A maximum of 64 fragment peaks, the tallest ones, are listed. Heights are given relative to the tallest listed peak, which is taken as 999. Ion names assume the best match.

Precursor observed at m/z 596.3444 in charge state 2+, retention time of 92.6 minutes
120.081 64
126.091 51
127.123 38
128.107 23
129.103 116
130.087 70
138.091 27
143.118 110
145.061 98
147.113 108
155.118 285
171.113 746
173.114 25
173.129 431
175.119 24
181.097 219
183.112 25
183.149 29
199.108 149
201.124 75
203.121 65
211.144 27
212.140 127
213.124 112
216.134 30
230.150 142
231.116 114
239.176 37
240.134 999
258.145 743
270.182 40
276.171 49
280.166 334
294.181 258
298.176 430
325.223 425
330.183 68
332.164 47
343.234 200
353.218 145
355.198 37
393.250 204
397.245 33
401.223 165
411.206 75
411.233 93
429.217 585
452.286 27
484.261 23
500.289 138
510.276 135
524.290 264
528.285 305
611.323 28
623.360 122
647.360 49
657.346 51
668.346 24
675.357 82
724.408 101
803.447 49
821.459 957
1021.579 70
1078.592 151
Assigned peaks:
120.081,immonium F
129.103,y1-H2O
130.087,y1-NH3
143.118,a2
145.061,GS internal
147.113,y1
171.113,b2
173.129,SI-CO internal
181.097,PT-H2O internal
183.112,SI-H2O internal
183.149,IP-CO internal
199.108,PT internal
201.124,SI internal
203.121,VM-CO internal
211.144,IP internal
230.150,a3
231.116,VM internal
240.134,b3-H2O
258.145,b3
276.171,y2-H2O
280.166,SIP-H2O internal
294.181,y2
298.176,SIP internal
330.183,VMV internal
332.164,TVM internal
353.218,b4-H2O
355.198,GSIP internal
393.250,y3
411.233,y7 2+
429.217,PTVM internal
524.290,y4
528.285,PTVMV internal
623.360,y5
675.357,PTVMVF internal
724.408,y6
803.447,y7-H2O
821.459,y7
1021.579,y9
1078.592,y10
Peptide call: IGSIPTVMVFK
Reliability: high
Alternatives: n/a
Chemical formula: C56H94N12O14S; Monoisotopic mass: 1190.6733 Da; Error: +0.8 ppm; Bond coverage: 10 of 10; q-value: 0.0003; Stretches of unproven order: none

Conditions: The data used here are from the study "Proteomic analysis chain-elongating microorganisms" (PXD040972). Sample details: organism: Clostridium kluyveri-dominated enrichment culture; material: cell pellet; medium: mineral medium. Proteolysis was carried out with trypsin. Which instrument and fragmentation? Q Exactive and HCD.